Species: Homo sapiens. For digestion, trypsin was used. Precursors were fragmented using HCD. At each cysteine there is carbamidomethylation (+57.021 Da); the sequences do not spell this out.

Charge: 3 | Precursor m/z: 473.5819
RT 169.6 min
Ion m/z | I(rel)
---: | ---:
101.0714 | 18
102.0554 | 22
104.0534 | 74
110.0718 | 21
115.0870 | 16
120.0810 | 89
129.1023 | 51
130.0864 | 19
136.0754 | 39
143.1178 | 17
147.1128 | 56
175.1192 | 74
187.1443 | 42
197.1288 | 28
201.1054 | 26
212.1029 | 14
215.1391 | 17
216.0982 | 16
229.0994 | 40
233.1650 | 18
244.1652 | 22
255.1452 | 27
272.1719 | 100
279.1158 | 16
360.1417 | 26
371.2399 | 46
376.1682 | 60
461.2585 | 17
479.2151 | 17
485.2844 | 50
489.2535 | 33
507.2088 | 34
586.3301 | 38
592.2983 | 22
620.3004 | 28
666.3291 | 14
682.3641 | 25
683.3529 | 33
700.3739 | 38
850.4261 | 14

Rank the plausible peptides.
- MPMFIVNTNVPR: very strong

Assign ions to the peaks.
104.0534: imm. M, 120.0810: imm. F, 175.1192: y1, 197.1288: int VP, 201.1054: a2, 216.0982: int NT, 229.0994: b2, 255.1452: y2-NH3, 272.1719: y2, 279.1158: int MF, 360.1417: b3, 371.2399: y3, 376.1682: int PMF, 479.2151: a4, 485.2844: y4, 489.2535: int PMFI, 507.2088: b4, 586.3301: y5, 592.2983: a5, 620.3004: b5, 682.3641: y6-H2O, 683.3529: y6-NH3, 700.3739: y6

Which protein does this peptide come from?
Macrophage migration inhibitory factor (MIF, P14174), residues 1 to 12.

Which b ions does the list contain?
b2, b3, b4 and b5.

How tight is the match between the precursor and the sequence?
The error is +2.0 ppm, given a calculated m/z of 473.5809.

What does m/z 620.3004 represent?
m/z: 620.3004 | Ion: b5 | Description: the first 5 residues (MPMFI), charge 1+